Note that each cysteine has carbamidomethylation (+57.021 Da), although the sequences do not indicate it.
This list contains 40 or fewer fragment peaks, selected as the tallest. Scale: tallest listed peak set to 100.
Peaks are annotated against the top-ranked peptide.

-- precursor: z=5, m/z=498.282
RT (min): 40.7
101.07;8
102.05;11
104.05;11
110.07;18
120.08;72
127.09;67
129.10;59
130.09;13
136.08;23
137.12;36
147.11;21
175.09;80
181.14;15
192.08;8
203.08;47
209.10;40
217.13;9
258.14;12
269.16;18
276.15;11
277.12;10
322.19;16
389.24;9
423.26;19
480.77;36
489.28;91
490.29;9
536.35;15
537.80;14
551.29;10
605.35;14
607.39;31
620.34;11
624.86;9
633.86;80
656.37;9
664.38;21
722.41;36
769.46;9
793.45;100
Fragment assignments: 147.11 (y1 +K), 276.15 (y2 +E), 389.24 (y3 +L), 605.35 (y12^2), 633.86 (y13^2 +G), 209.10 (b2 +AH), 322.19 (b3 +L), 551.29 (b6 +GTA), 664.38 (b7 +L), 489.28 (b10^2 +KAN), 537.80 (b11^2 +P), 129.10 (y1-H2O), 130.09 (y1-NH3), 258.14 (y2-H2O), 624.86 (y13-H2O^2), 480.77 (b10-NH3^2), 102.05 (Imm-E), 110.07 (Imm-H), 120.08 (Imm-F)
Peptide: AHLGTALKANPFGGASHAKGIVLEK (90%)
Mods: none; Elemental formula: C112H183N33O31; Share of listed intensity explained: 49%; Cleavages seen: 11 of 24; Protein: Small ribosomal subunit protein uS12 (RPS23, P62266); Residues the ladder does not order: A1-H2, G4-A6, K8-N10, G14-V22

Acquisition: Source organism: Homo sapiens. Sample details: material: cell lysate; method: SILAC, Q Exactive; silac pair: MCF-10A vs MCF-7. The digestion used trypsin. Frag. method: HCD.